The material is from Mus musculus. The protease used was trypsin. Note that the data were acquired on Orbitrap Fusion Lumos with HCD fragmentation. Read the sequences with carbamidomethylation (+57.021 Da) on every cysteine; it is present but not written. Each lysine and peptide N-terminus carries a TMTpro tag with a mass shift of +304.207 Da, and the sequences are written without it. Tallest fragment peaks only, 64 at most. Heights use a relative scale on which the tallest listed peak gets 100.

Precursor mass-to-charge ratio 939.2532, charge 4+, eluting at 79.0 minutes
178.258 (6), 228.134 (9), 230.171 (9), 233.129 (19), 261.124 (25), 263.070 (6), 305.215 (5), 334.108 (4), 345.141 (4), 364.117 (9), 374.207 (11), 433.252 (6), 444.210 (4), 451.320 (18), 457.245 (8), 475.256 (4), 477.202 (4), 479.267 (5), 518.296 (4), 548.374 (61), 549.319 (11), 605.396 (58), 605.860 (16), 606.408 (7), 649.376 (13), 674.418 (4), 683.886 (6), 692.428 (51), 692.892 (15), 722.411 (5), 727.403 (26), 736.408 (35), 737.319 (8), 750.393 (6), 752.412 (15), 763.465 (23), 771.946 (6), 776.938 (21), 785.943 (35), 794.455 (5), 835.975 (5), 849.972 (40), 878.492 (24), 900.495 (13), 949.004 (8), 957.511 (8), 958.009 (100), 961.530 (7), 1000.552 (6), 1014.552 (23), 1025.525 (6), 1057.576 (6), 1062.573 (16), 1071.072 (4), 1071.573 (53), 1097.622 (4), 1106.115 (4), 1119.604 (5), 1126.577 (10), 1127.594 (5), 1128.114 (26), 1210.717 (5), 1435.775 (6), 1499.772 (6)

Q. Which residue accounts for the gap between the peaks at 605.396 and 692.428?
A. They sit 87.032 apart, and that matches serine (S) (residue mass 87.032).

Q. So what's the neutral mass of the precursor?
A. Result 3752.984 Da; calc: (m/z − 1.00728) × 4.

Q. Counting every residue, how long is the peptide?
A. Residues: 26.

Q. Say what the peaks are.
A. y1 +K = 451.320 | y2 +P = 548.374 | y3 +G = 605.396 | y4 +S = 692.428 | y5 +A = 763.465 | y6 +D = 878.492 | y7 +M(+15.99) = 1025.525 | y8 +T = 1126.577 | y11 +PYL = 1499.772 | y11^2+ = 750.393 | b4 = 1097.622 | b4^2+ = 549.319 | b5 +L = 1210.717 | b5^2+ = 605.860 | b6^2+ +S = 649.376 | b7^2+ +S = 692.892 | b8^2+ +S = 736.408 | b9^2+ +V = 785.943 | b10^2+ +Q = 849.972 | b11^2+ +T = 900.495 | b12^2+ +D = 958.009 | b13^2+ +I = 1014.552 | b14^2+ +N = 1071.573 | b15^2+ +L = 1128.114 | y4-H2O = 674.418 | y7-CH4SO = 961.530 | y11-CH4SO = 1435.775 | b7-H2O^2+ = 683.886 | b8-H2O^2+ = 727.403 | b9-H2O^2+ = 776.938 | b12-H2O^2+ = 949.004 | b14-H2O^2+ = 1062.573 | b15-NH3^2+ = 1119.604 | internal VQ = 228.134 | internal PY-CO = 233.129 | internal PY = 261.124 | internal M(+15.99)D = 263.070 | internal M(+15.99)DA = 334.108 | internal QTD = 345.141 | internal TM(+15.99)D = 364.117 | internal LPY = 374.207 | internal VQTD = 444.210 | internal PYLT = 475.256 | internal LTM(+15.99)D = 477.202 | internal PYLTM(+15.99)D = 737.319 | whole tag = 305.215

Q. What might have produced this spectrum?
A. AKCELSSSVQTDINLPYLTM(+15.99)DASGPK
Confidence: firm, 99%
Other possibilities: n/a

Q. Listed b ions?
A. b4, b5, b6, b7, b8, b9, b10, b11, b12, b13, b14 and b15.

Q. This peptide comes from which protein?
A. Stress-70 protein, mitochondrial (Hspa9, P38647), residues 315 to 340.

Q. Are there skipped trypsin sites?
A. The sequence shows 1: after K2.